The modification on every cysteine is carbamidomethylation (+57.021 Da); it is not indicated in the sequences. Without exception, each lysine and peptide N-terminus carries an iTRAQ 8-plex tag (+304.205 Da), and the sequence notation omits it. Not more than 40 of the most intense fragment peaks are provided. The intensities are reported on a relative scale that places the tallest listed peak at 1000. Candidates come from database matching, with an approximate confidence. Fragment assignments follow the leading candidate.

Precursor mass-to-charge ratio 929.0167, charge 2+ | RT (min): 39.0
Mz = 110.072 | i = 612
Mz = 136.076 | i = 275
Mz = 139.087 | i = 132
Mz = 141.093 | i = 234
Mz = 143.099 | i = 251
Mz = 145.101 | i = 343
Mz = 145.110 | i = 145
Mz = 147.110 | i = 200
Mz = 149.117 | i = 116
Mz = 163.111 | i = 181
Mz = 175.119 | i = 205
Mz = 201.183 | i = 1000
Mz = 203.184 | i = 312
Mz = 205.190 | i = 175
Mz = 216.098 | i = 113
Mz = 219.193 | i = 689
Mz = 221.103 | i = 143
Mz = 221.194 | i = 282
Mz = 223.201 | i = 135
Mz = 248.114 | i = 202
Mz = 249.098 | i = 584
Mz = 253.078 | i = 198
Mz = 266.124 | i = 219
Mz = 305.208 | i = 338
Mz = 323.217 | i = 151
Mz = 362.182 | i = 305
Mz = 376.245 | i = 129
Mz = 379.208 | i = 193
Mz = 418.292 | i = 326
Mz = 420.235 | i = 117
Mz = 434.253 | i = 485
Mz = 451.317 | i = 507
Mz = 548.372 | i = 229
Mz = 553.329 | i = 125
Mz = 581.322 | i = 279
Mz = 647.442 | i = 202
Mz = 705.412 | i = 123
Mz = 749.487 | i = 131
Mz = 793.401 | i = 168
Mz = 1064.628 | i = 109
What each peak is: y1 = 451.317, y4 = 749.487, y7 = 1064.628, b1 = 434.253, b2 = 581.322, b4 = 793.401, a2 = 553.329
Suggested sequence: EFPN(+0.98)SLDGIQK (0.95)
Modifications: deamidation on N4 | Molecular formula: C69[13C]14H133N19[15N]2O26 | Monoisotopic mass: 1856.0141 Da | Precursor error: +2.6 ppm | Matched intensity: 17% | Cleavages seen: 5 of 10 | Measured neutral mass: 1856.019 Da

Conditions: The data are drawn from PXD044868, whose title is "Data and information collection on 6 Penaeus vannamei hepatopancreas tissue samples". Source organism: Penaeus vannamei. Sample conditions: material: hepatopancreas; treatment: white spot syndrome virus infection; time: 12 h post infection. The peptides result from digestion with trypsin. Spectra were acquired on Q Exactive HF.